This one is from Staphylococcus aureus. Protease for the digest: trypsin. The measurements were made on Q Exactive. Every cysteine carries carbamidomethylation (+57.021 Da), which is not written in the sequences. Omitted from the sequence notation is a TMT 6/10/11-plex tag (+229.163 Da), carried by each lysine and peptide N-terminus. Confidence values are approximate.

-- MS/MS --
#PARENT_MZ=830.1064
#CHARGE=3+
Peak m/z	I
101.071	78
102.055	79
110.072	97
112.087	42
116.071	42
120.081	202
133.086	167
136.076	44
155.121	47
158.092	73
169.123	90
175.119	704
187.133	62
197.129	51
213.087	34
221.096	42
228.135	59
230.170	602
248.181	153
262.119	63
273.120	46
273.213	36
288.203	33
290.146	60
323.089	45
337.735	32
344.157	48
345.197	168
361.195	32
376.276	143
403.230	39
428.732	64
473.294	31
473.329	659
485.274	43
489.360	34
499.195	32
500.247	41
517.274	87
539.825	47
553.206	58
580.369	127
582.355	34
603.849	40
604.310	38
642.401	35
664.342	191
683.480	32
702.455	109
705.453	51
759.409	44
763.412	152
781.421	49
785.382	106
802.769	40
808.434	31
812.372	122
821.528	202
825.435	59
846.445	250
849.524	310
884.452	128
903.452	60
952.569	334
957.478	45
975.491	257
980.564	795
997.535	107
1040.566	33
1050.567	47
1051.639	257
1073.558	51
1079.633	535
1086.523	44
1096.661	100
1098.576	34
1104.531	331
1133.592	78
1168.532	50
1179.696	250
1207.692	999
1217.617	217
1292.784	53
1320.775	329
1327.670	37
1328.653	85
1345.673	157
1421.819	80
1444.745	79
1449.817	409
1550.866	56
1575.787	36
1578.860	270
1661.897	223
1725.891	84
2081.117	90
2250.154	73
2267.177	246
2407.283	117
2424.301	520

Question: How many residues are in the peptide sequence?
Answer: Residue count: 16.

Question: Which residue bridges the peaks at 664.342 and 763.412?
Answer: With a residue mass of 99.068, valine (V) matches the gap of 99.070.

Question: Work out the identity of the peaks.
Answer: 1207.692 (b6) | 980.564 (b4) | 175.119 (y1) | 230.170 (cleaved tag) | 1079.633 (b5) | 1449.817 (b8) | 952.569 (a4) | 1104.531 (y9-64) | 1320.775 (b7) | 849.524 (b3) | 1578.860 (b9) | 975.491 (y8-64) | 1051.639 (a5) | 1179.696 (a6) | 846.445 (y7-64) | 1661.897 (b10-64) | 1217.617 (y10-64) | 821.528 (a3) | 120.081 (immonium F) | 664.342 (y5) | 345.197 (b1) | 1345.673 (y11-64) | 763.412 (y6) | 702.455 (b2) | 517.274 (y4) | 1725.891 (b10) | 1421.819 (a8) | 1444.745 (y12-64) | 102.055 (immonium E) | 101.071 (immonium Q) | 158.092 (y1-17) | 262.119 (internal FN) | 290.146 (y2) | 228.135 (internal VQ) | 1550.866 (a9) | 1292.784 (a7) | 1168.532 (y9) | 781.421 (b9-17^2) | 273.120 (y2-17) | 112.087 (immonium R-17) | 500.247 (y4-17) | 403.230 (y3) | 1575.787 (y13-64)

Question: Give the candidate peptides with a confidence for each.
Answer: DKFMVQLEEM[Oxidation]VFNLDR - 0.99

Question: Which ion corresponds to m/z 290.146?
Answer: m/z 290.146 = y2; the last 2 residues (DR), charge 1+.

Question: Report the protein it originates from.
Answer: DUF47 domain-containing protein (ykaA, A0A0D1GNJ9), residues 7 to 22.

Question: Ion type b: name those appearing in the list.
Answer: b1, b2, b3, b4, b5, b6, b7, b8, b9 and b10.

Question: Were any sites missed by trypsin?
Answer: The sequence shows 1: after K2.